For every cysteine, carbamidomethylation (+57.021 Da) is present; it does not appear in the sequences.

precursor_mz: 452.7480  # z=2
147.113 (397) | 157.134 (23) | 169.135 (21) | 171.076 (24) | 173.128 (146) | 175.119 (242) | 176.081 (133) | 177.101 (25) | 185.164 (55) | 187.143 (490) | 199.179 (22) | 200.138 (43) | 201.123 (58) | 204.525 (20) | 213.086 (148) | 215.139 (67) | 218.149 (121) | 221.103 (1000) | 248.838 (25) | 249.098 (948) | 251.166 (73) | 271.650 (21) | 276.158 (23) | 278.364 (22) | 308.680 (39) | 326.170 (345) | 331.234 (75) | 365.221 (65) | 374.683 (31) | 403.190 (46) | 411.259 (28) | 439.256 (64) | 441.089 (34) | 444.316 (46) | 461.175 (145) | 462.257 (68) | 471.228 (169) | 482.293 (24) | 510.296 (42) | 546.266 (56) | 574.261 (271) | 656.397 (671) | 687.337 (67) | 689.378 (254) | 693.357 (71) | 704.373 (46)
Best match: (-17.03)-QHPDILAK
ID confidence: secure
Other candidates: n/a
Modified residues: cyclisation to pyroglutamate on the N-terminus | Molecular formula: C41H65N11O12 | Calculated mass: 903.4814 Da | Bonds covered: 5 of 7 | From protein: Exportin-7 (xpo-7, Q18476) | Position in protein: 981-988 | Species: Caenorhabditis elegans | Observed mass: 903.481 Da
Peak labels: 147.11 -> y1+; 218.15 -> y2+; 331.23 -> y3+; 444.32 -> y4+; 656.40 -> y6+; 249.10 -> b2+; 461.18 -> b4+; 574.26 -> b5+; 200.14 -> y2-H2O+; 201.12 -> y2-NH3+; 221.10 -> a2+; 546.27 -> a5+; 213.09 -> int PD; 326.17 -> int PDI; 439.26 -> int PDIL

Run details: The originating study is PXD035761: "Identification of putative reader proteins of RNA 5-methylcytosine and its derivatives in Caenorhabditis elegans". The sample was sourced from Caenorhabditis elegans. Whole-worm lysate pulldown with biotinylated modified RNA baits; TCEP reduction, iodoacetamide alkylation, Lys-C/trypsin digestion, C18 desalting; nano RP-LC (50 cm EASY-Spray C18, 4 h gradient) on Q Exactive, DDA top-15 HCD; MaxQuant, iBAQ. Sample conditions: material: whole worm lysate, RNA bait pulldown; time: gravid adult; medium: NGM plates with E. coli HB101. Proteins were proteolysed with trypsin. Instrument = Q Exactive. Where isotope peaks gave a fragment's charge, it was converted to its singly charged m/z.